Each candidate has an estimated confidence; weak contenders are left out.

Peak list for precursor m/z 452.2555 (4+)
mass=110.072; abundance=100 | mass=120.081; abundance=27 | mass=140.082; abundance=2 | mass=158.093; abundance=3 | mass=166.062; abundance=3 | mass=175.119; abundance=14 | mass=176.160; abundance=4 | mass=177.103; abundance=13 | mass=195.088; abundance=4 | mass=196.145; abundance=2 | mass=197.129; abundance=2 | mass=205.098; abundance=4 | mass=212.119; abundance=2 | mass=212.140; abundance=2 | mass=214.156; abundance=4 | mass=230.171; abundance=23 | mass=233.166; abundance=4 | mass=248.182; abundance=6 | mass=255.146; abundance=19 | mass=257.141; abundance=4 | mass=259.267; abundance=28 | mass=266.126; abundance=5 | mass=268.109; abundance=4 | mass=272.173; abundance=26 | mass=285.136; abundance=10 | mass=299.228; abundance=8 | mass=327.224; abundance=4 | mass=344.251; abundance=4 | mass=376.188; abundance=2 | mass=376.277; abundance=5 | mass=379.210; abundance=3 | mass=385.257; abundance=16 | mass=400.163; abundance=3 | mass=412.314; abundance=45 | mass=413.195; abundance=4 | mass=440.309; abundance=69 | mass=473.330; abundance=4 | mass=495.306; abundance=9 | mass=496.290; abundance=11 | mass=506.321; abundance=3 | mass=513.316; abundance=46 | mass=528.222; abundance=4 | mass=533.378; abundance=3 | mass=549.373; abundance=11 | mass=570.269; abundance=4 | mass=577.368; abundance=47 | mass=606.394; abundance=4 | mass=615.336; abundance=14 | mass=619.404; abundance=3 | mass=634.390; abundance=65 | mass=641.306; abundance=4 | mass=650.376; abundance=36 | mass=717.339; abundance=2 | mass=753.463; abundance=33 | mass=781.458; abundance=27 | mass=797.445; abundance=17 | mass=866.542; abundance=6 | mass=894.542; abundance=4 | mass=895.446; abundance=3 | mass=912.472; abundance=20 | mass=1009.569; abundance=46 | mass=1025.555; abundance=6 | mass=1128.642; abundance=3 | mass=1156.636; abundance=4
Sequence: [+229.1629]-PIHGFIDFHQIPR 0.99
Modifications: a TMT 6/10/11-plex tag on the N-terminus
Elemental formula: C83[13C]4H129N22[15N]O19
Monoisotopic mass: 1804.9940 Da
Precursor error: -0.6 ppm
Cleavages seen: 12 of 12
Protein: Uncharacterized protein YurQ (yurQ, O32158)
Residues the ladder does not order: none
Annotation: 110.072 is immonium H; 440.309 is b2; 634.390 is b4; 577.368 is b3; 1009.569 is b7; 513.316 is y4; 412.314 is a2; 650.376 is y5; 753.463 is a5; 781.458 is b5; 120.081 is immonium F; 272.173 is y2; 230.171 is tag ion; 912.472 is y7; 255.146 is y2-NH3; 797.445 is y6; 385.257 is y3; 175.119 is y1; 177.103 is int(GF-CO); 496.290 is y4-NH3; 549.373 is a3; 285.136 is int(FH); 495.306 is y4-H2O; 299.228 is a1; 866.542 is a6; 1025.555 is y8; 266.126 is int(HQ); 205.098 is int(GF); 894.542 is b6; 257.141 is int(FH-CO); 606.394 is a4; 413.195 is int(FHQ); 528.222 is int(DFHQ); 327.224 is b1; 1156.636 is b8; 195.088 is int(HG); 1128.642 is a8; 379.210 is int(HQI); 158.093 is y1-NH3; 400.163 is int(DFH); 895.446 is y7-NH3; 376.188 is int(FID)

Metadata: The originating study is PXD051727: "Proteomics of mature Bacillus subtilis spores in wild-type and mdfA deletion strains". Source species: Bacillus subtilis PY79. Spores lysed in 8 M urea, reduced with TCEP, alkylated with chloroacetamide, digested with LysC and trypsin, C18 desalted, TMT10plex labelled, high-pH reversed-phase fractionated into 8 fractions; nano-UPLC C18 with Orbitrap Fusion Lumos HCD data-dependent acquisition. Sample conditions: strain: PY79; material: mature spores; extract: high pH reversed-phase peptide fraction; fraction: 7. Protein cleavage by trypsin.